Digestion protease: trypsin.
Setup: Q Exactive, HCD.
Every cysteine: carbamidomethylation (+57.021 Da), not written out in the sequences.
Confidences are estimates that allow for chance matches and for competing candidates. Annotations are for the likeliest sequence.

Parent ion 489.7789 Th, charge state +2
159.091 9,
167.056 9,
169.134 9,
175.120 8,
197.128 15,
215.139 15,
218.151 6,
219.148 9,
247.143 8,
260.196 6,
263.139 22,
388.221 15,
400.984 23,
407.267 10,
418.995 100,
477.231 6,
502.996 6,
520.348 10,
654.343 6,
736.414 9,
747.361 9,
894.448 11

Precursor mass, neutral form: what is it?
A neutral mass of 977.543 Da follows from (m/z − 1.00728) × 2.

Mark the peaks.
y(2) +IK = 260.196; y(3) +F = 407.267; y(4) +L = 520.348; y(6) +SE = 736.414; a(2) = 215.139

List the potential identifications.
ELSELFIK
Assignment confidence: near certain
Next best: n/a

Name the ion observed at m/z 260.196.
What appears at m/z 260.196 is y(2), namely the last 2 residues (IK), charge 1+.

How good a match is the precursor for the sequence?
By calculation the m/z is 489.7790, which means an error of -0.1 ppm.